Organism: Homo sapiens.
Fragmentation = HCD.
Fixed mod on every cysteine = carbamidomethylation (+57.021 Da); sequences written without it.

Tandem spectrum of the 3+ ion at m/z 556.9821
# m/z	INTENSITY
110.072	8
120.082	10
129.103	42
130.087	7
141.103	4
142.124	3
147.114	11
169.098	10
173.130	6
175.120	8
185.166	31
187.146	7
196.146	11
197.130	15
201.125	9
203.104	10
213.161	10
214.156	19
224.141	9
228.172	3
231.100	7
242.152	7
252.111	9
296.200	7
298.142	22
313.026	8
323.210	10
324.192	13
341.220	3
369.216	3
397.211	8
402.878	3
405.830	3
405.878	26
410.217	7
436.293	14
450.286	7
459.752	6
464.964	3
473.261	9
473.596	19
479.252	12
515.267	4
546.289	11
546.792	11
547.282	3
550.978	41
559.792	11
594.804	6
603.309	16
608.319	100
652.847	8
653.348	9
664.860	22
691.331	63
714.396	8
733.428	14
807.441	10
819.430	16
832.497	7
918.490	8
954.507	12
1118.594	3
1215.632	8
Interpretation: QLVLPAEVKPDSSSAK (firm)
Modified residues: none | Precursor mass error: +9.0 ppm | Bonds covered: 9 of 15 | Protein match: Dynein axonemal assembly factor 11 (DNAAF11, Q86X45) | Species: Homo sapiens | Neutral mass: 1667.924 Da
Assignments: y1-H2O+ = 129.10 | y1-NH3+ = 130.09 | int PA-CO = 141.10 | y1+ = 147.11 | int PA = 169.10 | int LV-CO = 185.17 | y2-NH3+ = 201.13 | int LV = 213.16 | a2+ = 214.16 | b2-H2O+ = 224.14 | int VK = 228.17 | b2+ = 242.15 | int PAE = 298.14 | b3-H2O+ = 323.21 | b3-NH3+ = 324.19 | b3+ = 341.22 | int PAEV = 397.21 | y8++ = 410.22 | b4-H2O+ = 436.29 | y9++ = 459.75 | y5+ = 479.25 | y10-H2O++ = 515.27 | prec-H2O+++ = 550.98 | y11++ = 559.79 | y12++ = 608.32 | y13++ = 664.86 | y7+ = 691.33 | y14++ = 714.40 | b7-H2O+ = 733.43 | y8+ = 819.43 | b8-H2O+ = 832.50 | y9+ = 918.49 | y12+ = 1215.63